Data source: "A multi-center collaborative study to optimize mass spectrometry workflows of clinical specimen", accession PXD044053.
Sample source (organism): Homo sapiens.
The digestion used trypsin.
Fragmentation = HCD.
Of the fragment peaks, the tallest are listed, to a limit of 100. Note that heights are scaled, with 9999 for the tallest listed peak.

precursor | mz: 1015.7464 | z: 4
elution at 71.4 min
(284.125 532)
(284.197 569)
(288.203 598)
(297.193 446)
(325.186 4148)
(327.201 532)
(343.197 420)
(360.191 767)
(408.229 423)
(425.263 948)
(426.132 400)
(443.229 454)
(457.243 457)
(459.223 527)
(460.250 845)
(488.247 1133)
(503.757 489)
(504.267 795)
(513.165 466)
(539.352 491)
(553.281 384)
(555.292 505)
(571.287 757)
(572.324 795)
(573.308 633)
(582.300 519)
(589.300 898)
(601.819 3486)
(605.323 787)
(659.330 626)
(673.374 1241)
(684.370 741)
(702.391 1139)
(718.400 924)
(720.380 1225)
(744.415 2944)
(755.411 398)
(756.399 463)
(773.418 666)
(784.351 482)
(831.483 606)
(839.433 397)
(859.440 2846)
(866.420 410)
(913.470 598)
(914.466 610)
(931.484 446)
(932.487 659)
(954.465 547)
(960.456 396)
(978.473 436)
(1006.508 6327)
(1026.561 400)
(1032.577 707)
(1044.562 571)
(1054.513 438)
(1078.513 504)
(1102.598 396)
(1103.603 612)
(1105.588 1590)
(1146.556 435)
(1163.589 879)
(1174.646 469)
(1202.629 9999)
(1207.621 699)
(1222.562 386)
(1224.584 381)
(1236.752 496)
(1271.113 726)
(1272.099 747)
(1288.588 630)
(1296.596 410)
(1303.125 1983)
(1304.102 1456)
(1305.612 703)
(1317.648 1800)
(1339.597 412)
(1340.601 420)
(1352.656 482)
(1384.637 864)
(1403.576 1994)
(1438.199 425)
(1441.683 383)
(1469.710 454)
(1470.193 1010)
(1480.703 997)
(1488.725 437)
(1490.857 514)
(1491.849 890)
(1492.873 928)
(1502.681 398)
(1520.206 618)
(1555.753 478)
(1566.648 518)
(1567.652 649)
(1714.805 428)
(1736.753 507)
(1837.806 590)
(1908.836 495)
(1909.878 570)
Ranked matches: {"TFPNLYTLATGLYPESHGIVGNSM(ox)YDPVFDATFHLR": "confident"}
Elemental formula: C187H271N45O55S
Theoretical neutral mass: 4058.9513 Da
Error: +1.3 ppm
Intensity explained: 55%
Cleavages seen: 19 of 35
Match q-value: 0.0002
Source protein: Autotaxin (ENPP2, Q13822)
Protein positions: 210-245
Measured neutral mass: 4058.956 Da
Order not fixed by the main ion series: T1-L5, Y6-L8, G11-L12, P14-S16, H17-N22, S23-M24, L35-R36
Peaks accounted for: 288.203 y(2), 425.263 y(3), 572.324 y(4), 673.374 y(5), 744.415 y(6), 859.440 y(7), 1006.508 y(8), 503.757 y(8)(2+), 1105.588 y(9), 1202.629 y(10), 601.819 y(10)(2+), 1317.648 y(11), 659.330 y(11)(2+), 1480.703 y(12), 1714.805 y(14), 1146.556 y(20)(2+), 1303.125 y(23)(2+), 1384.637 y(24)(2+), 1469.710 y(26)(2+), 1520.206 y(27)(2+), 1555.753 y(28)(2+), 573.308 b(5), 408.229 y(3)-17, 1271.113 y(23)-64(2+), 555.292 b(5)-18, 932.487 b(8)-18, 325.186 int. PNL, 343.197 int. LATG, 426.132 int. M(ox)YD, 459.223 int. DPVF, 488.247 int. PNLY, 513.165 int. SM(ox)YD, 589.300 int. PNLYT
Further peaks fit a co-eluting peptide: ALAAVLLQALDRPASPPAPSGSQQGPEEEAAEALLTETVR/4 at m/z 1014.28, with 327.201 b(4), 539.352 b(6), 605.323 y(5), 1490.857 b(15)